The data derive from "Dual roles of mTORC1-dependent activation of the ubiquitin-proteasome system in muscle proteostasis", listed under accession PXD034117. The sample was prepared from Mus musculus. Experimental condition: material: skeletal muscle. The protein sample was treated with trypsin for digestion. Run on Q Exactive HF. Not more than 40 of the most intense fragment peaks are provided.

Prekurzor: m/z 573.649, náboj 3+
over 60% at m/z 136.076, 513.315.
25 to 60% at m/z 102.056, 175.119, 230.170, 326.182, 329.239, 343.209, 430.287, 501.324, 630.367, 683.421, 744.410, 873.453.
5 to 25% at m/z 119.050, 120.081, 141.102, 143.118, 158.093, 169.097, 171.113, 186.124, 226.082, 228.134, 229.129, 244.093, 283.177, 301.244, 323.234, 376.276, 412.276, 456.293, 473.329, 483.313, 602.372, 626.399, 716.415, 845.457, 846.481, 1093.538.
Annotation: Imm-E 102.056, Imm-Y 136.076, int PA-CO 141.102, int GI-CO 143.118, y(1)-NH3+ 158.093, int PA 169.097, int GI 171.113, y(1)+ 175.119, int EN-H2O 226.082, int GIG 228.134, y(2)-NH3+ 229.129, intact tag 230.170, int EN 244.093, a(1)+ 301.244, y(3)-NH3+ 326.182, b(1)+ 329.239, y(3)+ 343.209, b(2)-H2O+ 412.276, b(2)+ 430.287, y(4)+ 456.293, a(3)+ 473.329, b(3)-H2O+ 483.313, b(3)+ 501.324, y(5)+ 513.315, a(4)+ 602.372, y(6)+ 626.399, b(4)+ 630.367, y(7)+ 683.421, a(5)+ 716.415, b(5)+ 744.410, a(6)+ 845.457, y(8)+ 846.481, b(6)+ 873.453, b(8)+ 1093.538
Peptide call: [TMT6plex]-VTAENEYGIGLPAR
Confidence in the match: confident
Also possible: none close
Molecular formula: C73[13C]4H124N19[15N]O24 | Matched intensity: 95% | Protein match: Titin (Ttn, A2ASS6)